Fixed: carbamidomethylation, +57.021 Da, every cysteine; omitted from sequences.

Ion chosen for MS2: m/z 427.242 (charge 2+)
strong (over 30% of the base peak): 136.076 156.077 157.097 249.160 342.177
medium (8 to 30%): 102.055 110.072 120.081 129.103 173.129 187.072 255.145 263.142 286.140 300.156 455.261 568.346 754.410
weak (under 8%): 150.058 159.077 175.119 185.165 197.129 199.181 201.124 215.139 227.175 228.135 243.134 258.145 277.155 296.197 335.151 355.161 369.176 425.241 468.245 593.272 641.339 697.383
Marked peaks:
* 102.055 = immonium E
* 110.072 = immonium H
* 129.103 = a2
* 156.077 = y1
* 157.097 = b2
* 159.077 = internal-GE-CO
* 173.129 = internal-IS-CO
* 187.072 = internal-GE
* 199.181 = internal-LI-CO
* 201.124 = internal-IS
* 215.139 = internal-EL-CO
* 227.175 = internal-LI
* 228.135 = y4^2+
* 243.134 = internal-EL
* 255.145 = y2
* 258.145 = a3
* 286.140 = b3
* 300.156 = internal-GEL
* 342.177 = y3
* 455.261 = y4
* 568.346 = y5
* 697.383 = y6
* 754.410 = y7
Possible identities: {"VGELISVH": "99%"}
Mods: none
Elemental formula: C38H64N10O12
Calculated monoisotopic mass: 852.4705 Da
Cleavages seen: 7 of 7
Peptide ends: one end was not made by the enzyme
Residues the ladder does not order: none

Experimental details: The digestion used trypsin. The instrument in this experiment was Q Exactive HF; ions were fragmented by HCD.